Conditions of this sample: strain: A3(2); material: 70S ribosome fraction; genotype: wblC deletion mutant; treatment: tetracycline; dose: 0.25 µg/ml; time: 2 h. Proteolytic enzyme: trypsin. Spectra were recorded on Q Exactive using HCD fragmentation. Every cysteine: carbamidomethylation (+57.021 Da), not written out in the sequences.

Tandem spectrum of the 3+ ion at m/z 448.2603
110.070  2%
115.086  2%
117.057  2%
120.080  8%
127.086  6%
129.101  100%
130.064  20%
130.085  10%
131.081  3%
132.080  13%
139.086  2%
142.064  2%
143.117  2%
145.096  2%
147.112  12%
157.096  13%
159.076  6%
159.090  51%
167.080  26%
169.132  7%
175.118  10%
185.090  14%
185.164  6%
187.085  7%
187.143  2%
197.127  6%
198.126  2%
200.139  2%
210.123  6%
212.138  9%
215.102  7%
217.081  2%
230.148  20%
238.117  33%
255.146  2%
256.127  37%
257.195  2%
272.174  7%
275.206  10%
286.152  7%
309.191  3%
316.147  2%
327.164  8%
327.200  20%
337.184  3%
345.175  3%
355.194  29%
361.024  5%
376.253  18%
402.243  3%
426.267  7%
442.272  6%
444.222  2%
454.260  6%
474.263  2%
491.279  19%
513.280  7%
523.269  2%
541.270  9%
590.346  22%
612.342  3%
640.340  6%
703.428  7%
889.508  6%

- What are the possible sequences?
  VPSAVWIVDTKK, 99%

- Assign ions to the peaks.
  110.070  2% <n/a>
115.086  2% <n/a>
117.057  2% <n/a>
120.080  8% <n/a>
127.086  6% <n/a>
129.101  100% <y1-18>
130.064  20% <n/a>
130.085  10% <y1-17>
131.081  3% <n/a>
132.080  13% <n/a>
139.086  2% <n/a>
142.064  2% <n/a>
143.117  2% <n/a>
145.096  2% <n/a>
147.112  12% <y1>
157.096  13% <n/a>
159.076  6% <n/a>
159.090  51% <Imm-W>
167.080  26% <n/a>
169.132  7% <a2>
175.118  10% <n/a>
185.090  14% <n/a>
185.164  6% <n/a>
187.085  7% <n/a>
187.143  2% <n/a>
197.127  6% <b2>
198.126  2% <n/a>
200.139  2% <n/a>
210.123  6% <n/a>
212.138  9% <n/a>
215.102  7% <n/a>
217.081  2% <n/a>
230.148  20% <n/a>
238.117  33% <PSA-18 internal>
255.146  2% <n/a>
256.127  37% <PSA internal>
257.195  2% <y2-18>
272.174  7% <n/a>
275.206  10% <y2>
286.152  7% <n/a>
309.191  3% <n/a>
316.147  2% <VDT internal>
327.164  8% <DTK-18 internal>
327.200  20% <a4>
337.184  3% <b4-18>
345.175  3% <DTK internal>
355.194  29% <b4>
361.024  5% <n/a>
376.253  18% <y3>
402.243  3% <n/a>
426.267  7% <a5>
442.272  6% <n/a>
444.222  2% <SAVW internal>
454.260  6% <b5>
474.263  2% <n/a>
491.279  19% <y4>
513.280  7% <n/a>
523.269  2% <n/a>
541.270  9% <PSAVW internal>
590.346  22% <y5>
612.342  3% <a6>
640.340  6% <b6>
703.428  7% <y6>
889.508  6% <y7>